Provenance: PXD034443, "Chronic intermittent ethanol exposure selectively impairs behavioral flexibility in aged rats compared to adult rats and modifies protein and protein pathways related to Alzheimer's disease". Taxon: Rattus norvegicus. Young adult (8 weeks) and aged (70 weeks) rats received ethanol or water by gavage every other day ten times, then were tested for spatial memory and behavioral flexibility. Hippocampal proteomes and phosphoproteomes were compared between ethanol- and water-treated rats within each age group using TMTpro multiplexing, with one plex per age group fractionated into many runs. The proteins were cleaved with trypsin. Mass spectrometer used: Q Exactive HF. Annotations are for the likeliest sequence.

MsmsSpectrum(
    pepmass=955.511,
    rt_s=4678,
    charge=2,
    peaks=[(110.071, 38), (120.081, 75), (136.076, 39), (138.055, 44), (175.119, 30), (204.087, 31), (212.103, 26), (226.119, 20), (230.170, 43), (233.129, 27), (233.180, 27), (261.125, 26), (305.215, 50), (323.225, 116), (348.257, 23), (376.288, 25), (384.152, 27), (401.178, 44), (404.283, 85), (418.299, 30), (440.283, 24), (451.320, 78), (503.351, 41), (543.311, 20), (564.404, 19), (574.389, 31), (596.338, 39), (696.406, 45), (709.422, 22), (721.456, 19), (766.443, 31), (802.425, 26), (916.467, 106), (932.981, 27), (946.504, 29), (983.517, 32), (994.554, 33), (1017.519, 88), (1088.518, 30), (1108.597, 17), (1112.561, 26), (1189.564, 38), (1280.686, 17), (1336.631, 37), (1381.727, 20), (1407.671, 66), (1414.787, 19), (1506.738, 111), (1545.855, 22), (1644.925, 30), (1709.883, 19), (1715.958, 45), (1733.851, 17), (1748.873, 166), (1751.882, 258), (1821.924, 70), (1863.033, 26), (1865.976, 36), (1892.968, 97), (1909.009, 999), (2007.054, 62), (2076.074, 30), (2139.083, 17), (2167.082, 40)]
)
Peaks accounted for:
175.12  y1
802.43  y8
916.47  y9
1088.52  y11
1189.56  y12
1336.63  y13
1407.67  y14
1506.74  y15
404.28  b1
503.35  b2
574.39  b3
721.46  b4
994.55  b7
1108.60  b8
376.29  a1
946.50  prec-H2O++
384.15  GDNP internal
120.08  imm(F)
305.22  cleaved tag
Ranking:
1) [+304.2071]-VVAFTGDNPASLAGMR [almost certain, 99%]
Molecular formula: C77[13C]7H137N21[15N]2O25S | Backbone bonds with an ion: 8 of 15 | Species: Rattus norvegicus | Measured neutral mass: 1909.007 Da